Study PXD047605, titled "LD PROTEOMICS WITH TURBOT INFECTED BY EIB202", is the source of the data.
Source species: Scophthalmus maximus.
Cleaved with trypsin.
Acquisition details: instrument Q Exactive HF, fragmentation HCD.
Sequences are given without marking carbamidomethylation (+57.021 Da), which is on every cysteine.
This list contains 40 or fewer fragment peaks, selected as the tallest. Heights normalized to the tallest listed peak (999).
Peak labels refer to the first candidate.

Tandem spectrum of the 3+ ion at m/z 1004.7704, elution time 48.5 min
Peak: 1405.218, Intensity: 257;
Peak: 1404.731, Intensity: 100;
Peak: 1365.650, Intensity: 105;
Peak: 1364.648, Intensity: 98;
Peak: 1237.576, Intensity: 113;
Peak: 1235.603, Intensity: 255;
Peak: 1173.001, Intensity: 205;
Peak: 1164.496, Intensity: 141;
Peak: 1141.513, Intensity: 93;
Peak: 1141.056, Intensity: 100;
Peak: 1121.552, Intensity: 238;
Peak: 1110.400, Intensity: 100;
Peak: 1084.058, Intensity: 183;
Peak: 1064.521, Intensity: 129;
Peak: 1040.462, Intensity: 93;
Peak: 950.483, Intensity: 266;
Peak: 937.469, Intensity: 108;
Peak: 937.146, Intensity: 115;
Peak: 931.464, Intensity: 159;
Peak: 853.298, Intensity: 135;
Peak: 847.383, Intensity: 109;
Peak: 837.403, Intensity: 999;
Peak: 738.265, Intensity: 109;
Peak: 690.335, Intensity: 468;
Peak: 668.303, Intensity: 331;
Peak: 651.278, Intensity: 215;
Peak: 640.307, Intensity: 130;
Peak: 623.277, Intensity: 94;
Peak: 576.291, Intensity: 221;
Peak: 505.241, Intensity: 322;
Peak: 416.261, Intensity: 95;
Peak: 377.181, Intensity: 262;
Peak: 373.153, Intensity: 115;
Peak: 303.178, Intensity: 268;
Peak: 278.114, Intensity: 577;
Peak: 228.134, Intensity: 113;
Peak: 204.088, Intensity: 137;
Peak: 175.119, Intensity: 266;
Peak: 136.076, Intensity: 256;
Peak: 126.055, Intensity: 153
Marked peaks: 175.12 is y1+ +R; 303.18 is y2+ +Q; 416.26 is y3+ +I; 576.29 is y4+ +C; 690.34 is y5+ +N; 837.40 is y6+ +F; 950.48 is y7+ +I; 1064.52 is y8+ +N; 1121.55 is y9+ +G; 1235.60 is y10+ +N; 1364.65 is y11+ +E; 1173.00 is y19++; 278.11 is b2+ +YN; 377.18 is b3+ +V; 505.24 is b4+ +Q; 668.30 is b5+ +Y; 1164.50 is y19-NH3++; 651.28 is b5-NH3+; 640.31 is a5+; 228.13 is int(VQ); 373.15 is int(PQM(+15.99)); 136.08 is imm. Y; 1365.65 is y11+ isotope
Proposed peptides: {"YNVQYPQM(+15.99)YSDDQENGNIFNCIQR": 0.99}
PTMs: oxidation on M8 | Chemical formula: C128H186N36O45S2 | Monoisotopic mass: 3011.2814 Da | Explained intensity: 74% | Backbone bonds with an ion: 15 of 23 | Residues whose order the peaks leave open: Y1-N2, P6-Q13